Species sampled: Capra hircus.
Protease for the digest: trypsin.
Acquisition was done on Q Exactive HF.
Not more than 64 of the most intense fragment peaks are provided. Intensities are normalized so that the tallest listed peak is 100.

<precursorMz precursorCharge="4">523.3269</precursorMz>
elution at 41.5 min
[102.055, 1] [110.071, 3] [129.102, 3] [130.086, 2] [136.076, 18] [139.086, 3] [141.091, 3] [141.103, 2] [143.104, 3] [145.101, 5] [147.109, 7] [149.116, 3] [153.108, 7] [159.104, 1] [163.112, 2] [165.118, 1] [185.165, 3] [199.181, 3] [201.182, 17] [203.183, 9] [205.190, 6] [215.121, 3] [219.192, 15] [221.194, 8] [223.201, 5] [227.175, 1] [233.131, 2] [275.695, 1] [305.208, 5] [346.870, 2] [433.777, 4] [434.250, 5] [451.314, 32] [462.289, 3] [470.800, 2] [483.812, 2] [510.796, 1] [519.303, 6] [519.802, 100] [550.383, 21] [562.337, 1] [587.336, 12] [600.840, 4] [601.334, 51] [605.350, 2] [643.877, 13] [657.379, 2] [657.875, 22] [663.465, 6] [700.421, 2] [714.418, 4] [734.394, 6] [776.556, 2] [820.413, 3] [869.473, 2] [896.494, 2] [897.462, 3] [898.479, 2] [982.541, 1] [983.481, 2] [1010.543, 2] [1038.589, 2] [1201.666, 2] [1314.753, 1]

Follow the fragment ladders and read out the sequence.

Precursor at m/z 523.3269 and 4+, hence neutral mass 2089.278 Da.

y-ion ladder, read starting at the C-terminus, from H2O plus a proton (19.018):
y1 451.314: +432.296 = K(+304.21)
y2 550.383: +99.069 = V
y3 663.465: +113.082 = L/I
y4 776.556: +113.091 = L/I
Between the last y ion and the whole peptide (MH+): 1313.73 = a stretch that the mass alone does not identify

We read the b series from the N-terminus, starting from a proton (1.007):
b1 434.250: +433.243 = E with the terminal +304.21
b ion 1038.589: +604.339 = a stretch that the mass alone does not identify
b ion 1201.666: +163.077 = Y
b ion 1314.753: +113.087 = L/I

Putting the steps together: (itraq8)-E[604.339 Da]YLLLVK(itraq8). This is not a full sequence. I and L are not distinguished.

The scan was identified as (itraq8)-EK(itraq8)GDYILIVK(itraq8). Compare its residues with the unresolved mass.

K(itraq8)GD accounts for the 604.339 gap (calc. 604.349).
The peptide's calculated mass is 2089.292 Da.

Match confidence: almost certain, 99%
Identified fragments: 451.31 y1 | 550.38 y2 | 275.70 y2++ | 663.47 y3 | 776.56 y4 | 434.25 b1 | 433.78 b2++ | 462.29 b3++ | 1038.59 b4 | 519.80 b4++ | 1201.67 b5 | 601.33 b5++ | 1314.75 b6 | 657.88 b6++ | 714.42 b7++ | 510.80 b4-H2O++ | 199.18 int(IL-CO) | 227.18 int(IL) | 605.35 int(K(itraq8)GD) | 102.06 imm. E | 136.08 imm. Y | 305.21 intact tag